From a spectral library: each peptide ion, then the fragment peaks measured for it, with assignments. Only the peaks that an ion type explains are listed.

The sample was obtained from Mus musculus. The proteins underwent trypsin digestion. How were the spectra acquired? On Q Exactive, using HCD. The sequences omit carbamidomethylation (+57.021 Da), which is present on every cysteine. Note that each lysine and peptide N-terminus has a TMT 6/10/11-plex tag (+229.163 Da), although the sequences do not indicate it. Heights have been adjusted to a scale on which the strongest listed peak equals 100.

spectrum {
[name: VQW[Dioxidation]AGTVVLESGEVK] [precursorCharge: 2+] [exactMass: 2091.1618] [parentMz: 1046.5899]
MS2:
	230.1700;100 intact tag
	301.2436;17 a1
	329.2375;20 b1
	376.2752;39 y1
	457.2974;10 b2
	475.3466;22 y2
	647.3720;10 a3
	661.4094;10 y4
	675.3654;16 b3
	718.4092;3 a4
	746.4020;5 b4
	748.4391;11 y5
	859.4691;4 y6-H2O
	904.4683;16 b6
	985.5212;4 b7-H2O
	990.5594;5 y7
	1003.5394;11 b7
	1089.6257;5 y8
	1102.6010;9 b8
}
Confidence: 0.90